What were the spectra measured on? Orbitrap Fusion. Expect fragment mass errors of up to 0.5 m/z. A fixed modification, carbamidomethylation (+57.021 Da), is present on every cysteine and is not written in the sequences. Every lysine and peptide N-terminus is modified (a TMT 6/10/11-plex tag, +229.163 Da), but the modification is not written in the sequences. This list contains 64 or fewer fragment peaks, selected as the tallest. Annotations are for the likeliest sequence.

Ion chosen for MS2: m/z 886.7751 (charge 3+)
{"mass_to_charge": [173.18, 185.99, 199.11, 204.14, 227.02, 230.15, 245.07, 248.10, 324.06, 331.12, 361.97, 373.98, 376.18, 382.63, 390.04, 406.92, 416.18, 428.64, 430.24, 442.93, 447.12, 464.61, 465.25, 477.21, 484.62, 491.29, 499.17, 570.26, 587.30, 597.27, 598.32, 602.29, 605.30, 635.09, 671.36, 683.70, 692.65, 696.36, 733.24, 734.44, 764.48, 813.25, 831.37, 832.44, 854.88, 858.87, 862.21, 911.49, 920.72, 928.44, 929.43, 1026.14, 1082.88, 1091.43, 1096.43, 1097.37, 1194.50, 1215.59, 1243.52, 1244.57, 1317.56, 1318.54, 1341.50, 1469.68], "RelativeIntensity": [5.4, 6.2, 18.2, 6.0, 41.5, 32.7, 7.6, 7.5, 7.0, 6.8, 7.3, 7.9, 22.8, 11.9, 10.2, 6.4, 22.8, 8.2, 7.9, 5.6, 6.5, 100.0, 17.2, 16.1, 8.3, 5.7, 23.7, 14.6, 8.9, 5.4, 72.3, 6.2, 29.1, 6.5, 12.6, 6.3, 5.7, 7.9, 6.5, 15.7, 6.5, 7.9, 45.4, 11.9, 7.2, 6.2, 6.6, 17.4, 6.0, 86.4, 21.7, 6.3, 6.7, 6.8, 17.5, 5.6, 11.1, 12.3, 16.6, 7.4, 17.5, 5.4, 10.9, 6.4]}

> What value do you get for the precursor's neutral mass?
With 1.00728 as the proton mass, (m/z − 1.00728) × 3 = 2657.303 Da.

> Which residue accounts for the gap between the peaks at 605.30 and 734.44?
Gap: 129.14 | Match: glutamate (E) | Residue mass: 129.04

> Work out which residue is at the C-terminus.
K, that is, lysine.

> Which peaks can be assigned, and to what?
y1 376.18; y2 477.21; y4 605.30; y5 734.44; y6 831.37; y6(2+) 416.18; y7 928.44; y7(2+) 464.61; y10 1317.56; b1 331.12; b2 430.24; b3 597.27; b4 696.36; b9 1194.50; b10 1341.50; b10(2+) 671.36; y4-H2O 587.30; b3-H3PO4 499.17; b4-H3PO4 598.32; b9-H3PO4 1096.43; b10-H3PO4 1243.52; b12-H3PO4 1469.68; b7-H3PO4 or y7-NH3 911.49; y6 13C 832.44; y7 13C 929.43; b9-H3PO4 13C 1097.37; b10-H3PO4 13C 1244.57; y10 13C 1318.54

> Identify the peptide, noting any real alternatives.
TVS[+79.9663]VPSEGQFPEYPPEGATK
Assignment confidence: near certain, 98%

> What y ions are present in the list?
y1, y2, y4, y5, y6, y7 and y10.

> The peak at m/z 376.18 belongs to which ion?
The annotation at m/z 376.18 is y1, which stands for the last residue (K), charge 1+.

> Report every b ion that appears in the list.
b1, b2, b3, b4, b9 and b10.